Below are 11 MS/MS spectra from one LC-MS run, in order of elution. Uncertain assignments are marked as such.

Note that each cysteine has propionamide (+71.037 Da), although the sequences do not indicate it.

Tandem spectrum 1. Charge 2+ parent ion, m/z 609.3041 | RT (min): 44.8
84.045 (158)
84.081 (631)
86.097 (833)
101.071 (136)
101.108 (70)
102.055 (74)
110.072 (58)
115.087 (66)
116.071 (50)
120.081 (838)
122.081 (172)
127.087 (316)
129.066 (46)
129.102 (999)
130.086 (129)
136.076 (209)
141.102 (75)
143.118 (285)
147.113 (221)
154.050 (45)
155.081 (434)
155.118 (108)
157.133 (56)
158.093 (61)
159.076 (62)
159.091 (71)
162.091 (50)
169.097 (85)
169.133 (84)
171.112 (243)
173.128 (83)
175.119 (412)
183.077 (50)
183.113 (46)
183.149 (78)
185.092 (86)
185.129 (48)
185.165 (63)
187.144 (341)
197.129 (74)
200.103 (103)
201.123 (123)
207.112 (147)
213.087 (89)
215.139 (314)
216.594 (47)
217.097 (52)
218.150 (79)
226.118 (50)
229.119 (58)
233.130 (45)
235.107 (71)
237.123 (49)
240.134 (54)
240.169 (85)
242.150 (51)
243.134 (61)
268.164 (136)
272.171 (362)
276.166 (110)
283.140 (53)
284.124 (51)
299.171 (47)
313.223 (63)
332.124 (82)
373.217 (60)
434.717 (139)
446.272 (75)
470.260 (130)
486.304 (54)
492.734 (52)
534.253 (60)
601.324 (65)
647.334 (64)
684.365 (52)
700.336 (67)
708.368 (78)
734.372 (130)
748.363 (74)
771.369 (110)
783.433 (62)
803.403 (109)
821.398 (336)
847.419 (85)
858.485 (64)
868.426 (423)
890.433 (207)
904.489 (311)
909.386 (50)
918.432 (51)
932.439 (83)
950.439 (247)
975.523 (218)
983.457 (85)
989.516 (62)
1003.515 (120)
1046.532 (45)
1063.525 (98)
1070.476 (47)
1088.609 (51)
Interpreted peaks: no ion series assigned
ID: no reliable match

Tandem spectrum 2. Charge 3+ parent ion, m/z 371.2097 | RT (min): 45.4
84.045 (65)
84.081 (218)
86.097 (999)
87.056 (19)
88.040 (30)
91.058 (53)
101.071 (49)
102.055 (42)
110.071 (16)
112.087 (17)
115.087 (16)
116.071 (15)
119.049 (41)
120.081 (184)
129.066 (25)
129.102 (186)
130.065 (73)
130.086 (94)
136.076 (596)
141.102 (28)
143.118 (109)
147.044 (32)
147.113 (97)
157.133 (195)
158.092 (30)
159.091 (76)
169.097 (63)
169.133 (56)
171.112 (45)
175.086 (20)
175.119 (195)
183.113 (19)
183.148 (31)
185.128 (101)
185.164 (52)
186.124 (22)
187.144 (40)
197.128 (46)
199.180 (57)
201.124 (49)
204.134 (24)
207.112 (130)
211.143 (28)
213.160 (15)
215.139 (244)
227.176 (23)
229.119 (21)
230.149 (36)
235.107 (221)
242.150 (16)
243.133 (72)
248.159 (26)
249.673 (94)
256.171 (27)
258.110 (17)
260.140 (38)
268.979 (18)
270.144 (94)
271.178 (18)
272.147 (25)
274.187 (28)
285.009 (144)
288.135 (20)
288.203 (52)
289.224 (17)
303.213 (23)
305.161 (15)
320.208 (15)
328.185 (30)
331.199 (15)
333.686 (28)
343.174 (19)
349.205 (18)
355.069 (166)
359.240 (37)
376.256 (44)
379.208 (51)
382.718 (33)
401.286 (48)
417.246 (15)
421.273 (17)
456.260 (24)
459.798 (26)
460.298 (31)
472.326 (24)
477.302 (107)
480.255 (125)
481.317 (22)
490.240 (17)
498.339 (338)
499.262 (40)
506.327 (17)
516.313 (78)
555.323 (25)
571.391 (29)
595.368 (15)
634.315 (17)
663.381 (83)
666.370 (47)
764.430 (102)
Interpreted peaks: 147.113 y_1+, 289.224 y_2+, 376.256 y_3+, 477.302 y_4+, 663.381 y_5+, 764.430 y_6+, 382.718 y_6++, 235.107 b_2+, 129.102 y_1-H2O+, 130.086 y_1-NH3+, 230.149 y_4-H2O++, 207.112 a_2+, 331.199 int(TSK(me)), 84.081 K-NH3 immonium, 86.097 L/I immonium, 136.076 Y immonium, 159.091 W immonium
ID: YAITWTSK(me)K, probability 0.75

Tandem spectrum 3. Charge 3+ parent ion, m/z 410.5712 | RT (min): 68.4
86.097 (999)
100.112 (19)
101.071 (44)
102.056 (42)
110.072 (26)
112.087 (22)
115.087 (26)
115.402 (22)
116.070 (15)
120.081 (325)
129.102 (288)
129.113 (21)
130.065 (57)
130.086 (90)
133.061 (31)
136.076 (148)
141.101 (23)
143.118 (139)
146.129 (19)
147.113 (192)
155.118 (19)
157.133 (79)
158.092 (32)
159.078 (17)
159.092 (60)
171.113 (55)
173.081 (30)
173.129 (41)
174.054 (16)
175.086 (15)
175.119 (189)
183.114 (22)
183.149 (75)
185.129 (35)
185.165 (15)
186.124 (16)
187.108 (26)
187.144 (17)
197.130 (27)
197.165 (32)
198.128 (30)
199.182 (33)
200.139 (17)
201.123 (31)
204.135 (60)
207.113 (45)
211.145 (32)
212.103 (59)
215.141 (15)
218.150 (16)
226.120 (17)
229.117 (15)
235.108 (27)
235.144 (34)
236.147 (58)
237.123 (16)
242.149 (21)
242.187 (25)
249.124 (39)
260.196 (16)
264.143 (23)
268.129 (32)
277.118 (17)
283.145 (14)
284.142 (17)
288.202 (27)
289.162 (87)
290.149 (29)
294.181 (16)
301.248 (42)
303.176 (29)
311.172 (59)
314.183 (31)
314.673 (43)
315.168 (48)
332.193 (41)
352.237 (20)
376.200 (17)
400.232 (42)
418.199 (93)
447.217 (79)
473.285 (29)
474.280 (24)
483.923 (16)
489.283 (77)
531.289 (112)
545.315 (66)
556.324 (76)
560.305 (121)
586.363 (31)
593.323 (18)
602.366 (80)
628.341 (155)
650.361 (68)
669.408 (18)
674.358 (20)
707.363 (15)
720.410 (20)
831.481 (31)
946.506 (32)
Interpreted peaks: 147.113 y_1+, 204.135 y_2+, 332.193 y_3+, 447.217 y_4+, 560.305 y_5+, 242.187 b_2+, 556.324 b_4+, 669.408 b_5+, 129.102 y_1-H2O+, 130.086 y_1-NH3+, 186.124 y_2-H2O+, 187.108 y_2-NH3+, 314.183 y_3-H2O+, 315.168 y_3-NH3+, 352.237 b_3-H2O+, 86.097 L/I immonium, 101.071 Q immonium, 159.092 W immonium
ID: KLQWIIDQGK selected as M+1, probability 0.90
Bonds covered: 7 of 9 | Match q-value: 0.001

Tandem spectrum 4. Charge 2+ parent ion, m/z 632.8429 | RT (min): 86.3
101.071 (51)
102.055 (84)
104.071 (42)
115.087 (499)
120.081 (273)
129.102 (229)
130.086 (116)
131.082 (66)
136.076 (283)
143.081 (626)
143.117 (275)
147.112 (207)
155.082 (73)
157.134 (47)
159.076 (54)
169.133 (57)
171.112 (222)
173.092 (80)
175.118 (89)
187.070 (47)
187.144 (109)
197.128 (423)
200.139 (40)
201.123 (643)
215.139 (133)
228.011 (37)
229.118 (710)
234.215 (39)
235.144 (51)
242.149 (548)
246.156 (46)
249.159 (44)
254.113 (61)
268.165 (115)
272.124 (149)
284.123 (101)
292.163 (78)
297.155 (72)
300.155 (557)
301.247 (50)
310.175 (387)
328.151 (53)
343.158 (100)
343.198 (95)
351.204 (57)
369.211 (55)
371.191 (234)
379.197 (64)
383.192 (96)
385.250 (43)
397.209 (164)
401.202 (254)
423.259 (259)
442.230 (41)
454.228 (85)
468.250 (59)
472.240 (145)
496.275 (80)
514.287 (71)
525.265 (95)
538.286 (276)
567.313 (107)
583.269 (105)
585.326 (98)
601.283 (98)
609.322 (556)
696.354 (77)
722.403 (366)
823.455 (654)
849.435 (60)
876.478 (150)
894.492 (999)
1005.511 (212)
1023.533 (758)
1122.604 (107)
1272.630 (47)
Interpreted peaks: no ion series assigned
ID: not identified

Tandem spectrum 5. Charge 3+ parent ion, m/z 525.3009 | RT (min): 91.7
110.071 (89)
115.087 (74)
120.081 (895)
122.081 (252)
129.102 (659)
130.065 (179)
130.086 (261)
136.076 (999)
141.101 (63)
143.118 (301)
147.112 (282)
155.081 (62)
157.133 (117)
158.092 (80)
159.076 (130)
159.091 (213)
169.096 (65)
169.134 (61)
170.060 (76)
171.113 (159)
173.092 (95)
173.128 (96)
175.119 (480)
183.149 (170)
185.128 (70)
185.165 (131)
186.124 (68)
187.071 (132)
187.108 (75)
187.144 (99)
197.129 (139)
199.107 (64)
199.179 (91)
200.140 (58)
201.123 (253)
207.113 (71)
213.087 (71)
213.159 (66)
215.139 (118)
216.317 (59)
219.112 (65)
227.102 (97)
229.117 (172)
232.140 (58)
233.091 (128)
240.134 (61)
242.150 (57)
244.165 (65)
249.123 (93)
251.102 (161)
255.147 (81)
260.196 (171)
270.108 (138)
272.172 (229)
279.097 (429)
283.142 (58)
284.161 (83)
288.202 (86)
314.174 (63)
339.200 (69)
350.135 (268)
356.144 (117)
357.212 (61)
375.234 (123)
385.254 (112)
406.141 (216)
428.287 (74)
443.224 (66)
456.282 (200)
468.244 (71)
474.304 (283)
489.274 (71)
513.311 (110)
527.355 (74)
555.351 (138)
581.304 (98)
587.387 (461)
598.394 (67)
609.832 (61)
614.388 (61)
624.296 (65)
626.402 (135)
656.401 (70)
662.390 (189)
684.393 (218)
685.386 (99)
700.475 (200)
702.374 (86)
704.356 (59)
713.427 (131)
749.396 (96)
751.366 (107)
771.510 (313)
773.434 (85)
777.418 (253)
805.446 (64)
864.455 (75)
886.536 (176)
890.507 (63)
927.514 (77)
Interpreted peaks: 147.112 y_1+, 260.196 y_2+, 662.390 y_6+, 777.418 y_7+, 890.507 y_8+, 357.212 b_3+, 456.282 b_4+, 555.351 b_5+, 684.393 b_6+, 129.102 y_1-H2O+, 130.086 y_1-NH3+, 598.394 y_6-CH4SO+, 339.200 b_3-H2O+, 428.287 a_4+, 527.355 a_5+, 656.401 a_6+
ID: K(me)VDVVELDGM(ox)VVLK, probability 0.25; or KVD(me)VVELDGM(ox)VVLK, probability 0.15

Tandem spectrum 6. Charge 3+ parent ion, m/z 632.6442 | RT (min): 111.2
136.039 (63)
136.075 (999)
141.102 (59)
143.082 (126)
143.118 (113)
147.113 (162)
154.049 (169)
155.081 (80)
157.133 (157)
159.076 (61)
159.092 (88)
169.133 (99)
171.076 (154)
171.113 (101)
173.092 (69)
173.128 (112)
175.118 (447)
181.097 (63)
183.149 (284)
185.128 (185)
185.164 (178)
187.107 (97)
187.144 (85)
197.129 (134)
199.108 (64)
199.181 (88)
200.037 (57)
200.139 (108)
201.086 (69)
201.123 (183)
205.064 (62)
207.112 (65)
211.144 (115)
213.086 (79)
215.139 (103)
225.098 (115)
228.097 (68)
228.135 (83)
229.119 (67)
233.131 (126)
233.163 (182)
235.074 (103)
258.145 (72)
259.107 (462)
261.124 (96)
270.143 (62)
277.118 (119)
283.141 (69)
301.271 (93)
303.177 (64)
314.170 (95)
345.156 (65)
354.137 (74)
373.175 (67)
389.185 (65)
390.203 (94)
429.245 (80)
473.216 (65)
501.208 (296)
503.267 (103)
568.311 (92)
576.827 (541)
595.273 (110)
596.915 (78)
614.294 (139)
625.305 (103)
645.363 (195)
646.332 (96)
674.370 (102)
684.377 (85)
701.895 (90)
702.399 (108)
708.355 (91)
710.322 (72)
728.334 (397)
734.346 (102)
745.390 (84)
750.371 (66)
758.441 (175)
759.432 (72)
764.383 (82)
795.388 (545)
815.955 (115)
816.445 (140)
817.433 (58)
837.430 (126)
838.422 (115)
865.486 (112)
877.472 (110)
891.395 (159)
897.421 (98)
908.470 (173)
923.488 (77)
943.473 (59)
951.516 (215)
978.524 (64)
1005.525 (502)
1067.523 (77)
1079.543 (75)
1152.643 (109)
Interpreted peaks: 147.113 y_1+, 595.273 y_4+, 708.355 y_5+, 795.388 y_6+, 908.470 y_7+, 1005.525 y_8+, 503.267 y_8++, 225.098 b_2+, 354.137 b_3+, 501.208 b_4+, 614.294 b_5+, 728.334 b_6+, 891.395 b_7+, 258.145 y_2-H2O+, 710.322 b_6-H2O+, 473.216 a_4+, 390.203 int(EFI), 136.075 Y immonium, 159.092 W immonium
ID: HSEFINYPISLW(diox)TEK, probability 0.85
Error: +0.3 ppm | Bonds covered: 11 of 14 | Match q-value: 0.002

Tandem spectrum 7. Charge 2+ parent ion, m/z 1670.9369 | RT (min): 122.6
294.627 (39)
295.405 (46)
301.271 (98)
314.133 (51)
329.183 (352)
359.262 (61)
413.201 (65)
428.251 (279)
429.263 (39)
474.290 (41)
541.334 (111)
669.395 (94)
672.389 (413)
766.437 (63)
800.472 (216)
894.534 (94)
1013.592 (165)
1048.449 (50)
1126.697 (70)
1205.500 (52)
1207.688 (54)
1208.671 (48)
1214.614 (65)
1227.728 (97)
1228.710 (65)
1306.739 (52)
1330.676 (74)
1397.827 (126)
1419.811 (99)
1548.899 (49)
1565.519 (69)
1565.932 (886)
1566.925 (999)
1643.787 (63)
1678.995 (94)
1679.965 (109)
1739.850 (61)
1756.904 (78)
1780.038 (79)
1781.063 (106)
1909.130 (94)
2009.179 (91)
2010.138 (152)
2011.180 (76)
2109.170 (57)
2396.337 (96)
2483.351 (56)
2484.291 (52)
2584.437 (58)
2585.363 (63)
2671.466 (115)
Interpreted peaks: 359.262 y_3+, 474.290 y_4+, 672.389 y_6+, 800.472 y_7+, 1013.592 y_9+, 1126.697 y_10+, 1227.728 y_11+, 1397.827 y_13+, 1565.932 y_15+, 1678.995 y_16+, 1780.038 y_17+, 1909.130 y_18+, 2010.138 y_19+, 2396.337 y_23+, 2483.351 y_24+, 2584.437 y_25+, 2671.466 y_26+, 329.183 b_3+, 428.251 b_4+, 541.334 b_5+, 669.395 b_6+, 1330.676 b_13+, 1548.899 y_15-NH3+, 1214.614 b_12-NH3+, 1643.787 b_16-H2O+, 1756.904 b_17-H2O+, 314.133 int(PTD), 413.201 int(PTDV), 1566.925 y_15+ isotope
ID: TNIVIQSTSGTEVTQ(deam)TIPAGLTINVKPTDVIK selected as M+1, probability 0.75; or TNIVIQSTSGTEVTQTIPAGLTINVKPTDVIK selected as M+2, probability 0.15

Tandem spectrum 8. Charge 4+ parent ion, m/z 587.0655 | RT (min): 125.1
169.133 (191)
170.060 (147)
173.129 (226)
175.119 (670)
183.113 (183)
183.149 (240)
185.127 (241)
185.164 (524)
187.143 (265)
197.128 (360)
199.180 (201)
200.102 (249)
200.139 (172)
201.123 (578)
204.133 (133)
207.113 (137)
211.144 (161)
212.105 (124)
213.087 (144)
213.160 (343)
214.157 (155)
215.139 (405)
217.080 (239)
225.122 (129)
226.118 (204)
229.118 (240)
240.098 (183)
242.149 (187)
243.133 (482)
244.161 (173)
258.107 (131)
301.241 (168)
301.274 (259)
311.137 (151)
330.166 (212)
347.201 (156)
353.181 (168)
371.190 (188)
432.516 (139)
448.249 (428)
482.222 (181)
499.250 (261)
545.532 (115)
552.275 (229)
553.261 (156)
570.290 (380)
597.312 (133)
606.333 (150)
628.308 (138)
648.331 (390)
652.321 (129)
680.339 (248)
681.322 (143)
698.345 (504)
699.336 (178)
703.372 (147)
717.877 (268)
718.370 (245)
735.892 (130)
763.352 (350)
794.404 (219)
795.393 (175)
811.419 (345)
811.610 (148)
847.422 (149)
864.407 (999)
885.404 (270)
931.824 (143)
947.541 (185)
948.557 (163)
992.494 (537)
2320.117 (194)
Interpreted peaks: 175.119 y_1+, 347.201 y_3+, 448.249 y_4+, 648.331 y_6+, 763.352 y_7+, 864.407 y_8+, 992.494 y_9+, 717.877 y_13++, 242.149 b_2+, 371.190 b_3+, 499.250 b_4+, 570.290 b_5+, 698.345 b_6+, 811.419 b_7+, 652.321 y_12-H2O++, 225.122 b_2-NH3+, 353.181 b_3-H2O+, 482.222 b_4-NH3+, 552.275 b_5-H2O+, 553.261 b_5-NH3+, 680.339 b_6-H2O+, 681.322 b_6-NH3+, 794.404 b_7-NH3+, 214.157 a_2+, 173.129 int(SI-CO), 183.113 int(SI-H2O), 185.164 int(LV-CO), 200.102 int(QA), 201.123 int(SI), 213.160 int(LV), 215.139 int(LE-CO), 217.080 int(ES), 240.098 int(EQ-H2O), 243.133 int(LE), 258.107 int(EQ), 330.166 int(IES)
ID: QLEQAQLVIESIKTDAETTAR selected as M+1, probability 0.99
Bonds covered: 14 of 20 | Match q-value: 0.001

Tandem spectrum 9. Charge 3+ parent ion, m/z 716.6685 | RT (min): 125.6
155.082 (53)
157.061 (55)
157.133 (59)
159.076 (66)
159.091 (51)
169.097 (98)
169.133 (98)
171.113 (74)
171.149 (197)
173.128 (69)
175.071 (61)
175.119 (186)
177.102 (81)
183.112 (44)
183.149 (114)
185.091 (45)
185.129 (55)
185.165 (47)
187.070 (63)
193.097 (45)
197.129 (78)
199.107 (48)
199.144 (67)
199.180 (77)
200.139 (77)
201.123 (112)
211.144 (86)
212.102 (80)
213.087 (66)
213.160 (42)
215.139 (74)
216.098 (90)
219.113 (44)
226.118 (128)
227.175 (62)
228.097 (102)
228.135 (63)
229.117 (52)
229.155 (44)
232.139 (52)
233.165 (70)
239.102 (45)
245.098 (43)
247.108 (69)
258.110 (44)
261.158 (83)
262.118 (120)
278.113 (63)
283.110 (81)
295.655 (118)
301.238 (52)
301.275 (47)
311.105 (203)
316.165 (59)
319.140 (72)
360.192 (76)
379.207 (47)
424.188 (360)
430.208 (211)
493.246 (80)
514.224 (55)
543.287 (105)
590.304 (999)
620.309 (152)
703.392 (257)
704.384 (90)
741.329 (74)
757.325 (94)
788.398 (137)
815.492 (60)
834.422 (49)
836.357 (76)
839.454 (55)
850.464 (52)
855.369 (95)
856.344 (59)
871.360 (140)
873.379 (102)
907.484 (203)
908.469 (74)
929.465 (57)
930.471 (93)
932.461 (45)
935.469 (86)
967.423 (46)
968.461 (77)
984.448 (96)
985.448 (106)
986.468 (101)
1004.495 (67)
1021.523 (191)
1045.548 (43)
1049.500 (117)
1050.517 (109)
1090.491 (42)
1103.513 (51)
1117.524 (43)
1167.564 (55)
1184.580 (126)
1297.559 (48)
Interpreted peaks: 175.119 y_1+, 232.139 y_2+, 379.207 y_3+, 493.246 y_4+, 590.304 y_5+, 295.655 y_5++, 703.392 y_6+, 850.464 y_7+, 907.484 y_8+, 1021.523 y_9+, 1184.580 y_10+, 175.071 b_2+, 1297.559 b_13+, 1004.495 y_9-NH3+, 1167.564 y_10-NH3+, 157.061 b_2-H2O+, 258.110 int(AEG), 319.140 int(NGF)
ID: SSSAEGPM(ox)SLYNGFLPNFGR selected as M+1, probability 0.90; or SSSAEGP(ox)MSLYNGFLPNFGR selected as M+1, probability 0.10
Bonds covered: 11 of 19 | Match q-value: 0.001

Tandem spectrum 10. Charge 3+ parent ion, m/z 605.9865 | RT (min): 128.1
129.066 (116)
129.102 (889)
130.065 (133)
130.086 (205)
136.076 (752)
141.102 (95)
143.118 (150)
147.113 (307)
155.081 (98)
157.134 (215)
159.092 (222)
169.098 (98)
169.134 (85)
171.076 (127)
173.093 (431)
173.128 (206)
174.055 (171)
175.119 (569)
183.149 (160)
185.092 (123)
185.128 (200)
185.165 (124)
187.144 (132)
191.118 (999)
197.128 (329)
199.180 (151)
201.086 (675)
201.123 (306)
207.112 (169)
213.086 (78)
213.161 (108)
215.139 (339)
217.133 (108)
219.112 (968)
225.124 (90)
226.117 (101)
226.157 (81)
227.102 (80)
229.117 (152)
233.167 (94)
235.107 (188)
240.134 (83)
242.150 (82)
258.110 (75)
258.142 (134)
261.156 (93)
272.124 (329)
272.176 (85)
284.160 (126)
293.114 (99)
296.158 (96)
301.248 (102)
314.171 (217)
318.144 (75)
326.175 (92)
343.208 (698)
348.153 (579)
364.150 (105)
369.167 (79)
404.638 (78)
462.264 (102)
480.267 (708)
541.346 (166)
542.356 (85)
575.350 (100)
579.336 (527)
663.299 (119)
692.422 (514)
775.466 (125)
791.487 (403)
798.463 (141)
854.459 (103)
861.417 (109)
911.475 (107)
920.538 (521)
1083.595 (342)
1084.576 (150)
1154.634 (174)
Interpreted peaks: 175.119 y_1+, 343.208 y_3+, 480.267 y_4+, 579.336 y_5+, 692.422 y_6+, 791.487 y_7+, 920.538 y_8+, 1083.595 y_9+, 1154.634 y_10+, 219.112 b_2+, 348.153 b_3+, 191.118 a_2+, 141.102 int(PA-CO), 157.134 int(IA-CO), 169.098 int(PA), 173.093 int(AE-CO), 185.128 int(IA), 185.165 int(VL-CO), 201.086 int(AE), 201.123 int(EV-CO), 207.112 int(AY-CO), 213.161 int(VL), 229.117 int(EV), 235.107 int(AY), 272.124 int(AEA), 293.114 int(YE), 296.158 int(AEI-H2O), 314.171 int(AEI), 364.150 int(EAY), 136.076 Y immonium
ID: FAEIAEAYEVLVHPAR selected as M+1, probability 0.99
Bonds covered: 11 of 15 | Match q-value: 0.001

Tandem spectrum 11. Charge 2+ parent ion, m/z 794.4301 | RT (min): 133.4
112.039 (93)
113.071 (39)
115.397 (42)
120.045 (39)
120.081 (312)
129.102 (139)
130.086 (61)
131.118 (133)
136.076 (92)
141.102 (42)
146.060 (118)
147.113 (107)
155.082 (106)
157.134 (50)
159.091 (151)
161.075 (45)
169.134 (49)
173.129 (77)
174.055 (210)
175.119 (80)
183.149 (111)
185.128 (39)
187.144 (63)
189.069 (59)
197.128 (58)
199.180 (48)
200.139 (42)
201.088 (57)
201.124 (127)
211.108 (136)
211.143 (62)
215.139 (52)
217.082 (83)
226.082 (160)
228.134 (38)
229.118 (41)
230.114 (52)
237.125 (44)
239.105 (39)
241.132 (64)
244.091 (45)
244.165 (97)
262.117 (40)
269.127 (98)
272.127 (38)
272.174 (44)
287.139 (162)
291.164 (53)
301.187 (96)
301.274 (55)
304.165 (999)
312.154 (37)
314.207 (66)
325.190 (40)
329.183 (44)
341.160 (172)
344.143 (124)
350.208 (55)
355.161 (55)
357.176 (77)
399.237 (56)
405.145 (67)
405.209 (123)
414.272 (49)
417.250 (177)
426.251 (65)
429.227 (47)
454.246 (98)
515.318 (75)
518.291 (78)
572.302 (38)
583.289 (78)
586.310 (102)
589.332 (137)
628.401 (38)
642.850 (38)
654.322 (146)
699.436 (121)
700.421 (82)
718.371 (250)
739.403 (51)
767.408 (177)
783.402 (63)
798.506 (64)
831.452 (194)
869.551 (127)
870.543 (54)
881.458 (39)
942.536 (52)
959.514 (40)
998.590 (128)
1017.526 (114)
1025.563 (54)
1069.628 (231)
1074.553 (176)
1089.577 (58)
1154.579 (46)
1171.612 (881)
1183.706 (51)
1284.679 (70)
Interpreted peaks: 147.113 y_1+, 244.165 y_2+, 301.187 y_3+, 414.272 y_4+, 515.318 y_5+, 628.401 y_6+, 699.436 y_7+, 798.506 y_8+, 869.551 y_9+, 998.590 y_10+, 1069.628 y_11+, 189.069 b_2+, 405.145 b_4+, 129.102 y_1-H2O+, 130.086 y_1-NH3+, 161.075 a_2+
ID: GMDTLAEAVAITLGPK selected as M+1, probability 0.90
Bonds covered: 13 of 15 | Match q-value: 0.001

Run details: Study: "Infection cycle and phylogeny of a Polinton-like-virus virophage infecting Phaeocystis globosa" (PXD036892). The sample: method: Q Exactive HF. Cleavage enzyme: trypsin. MS/MS fragmentation: HCD.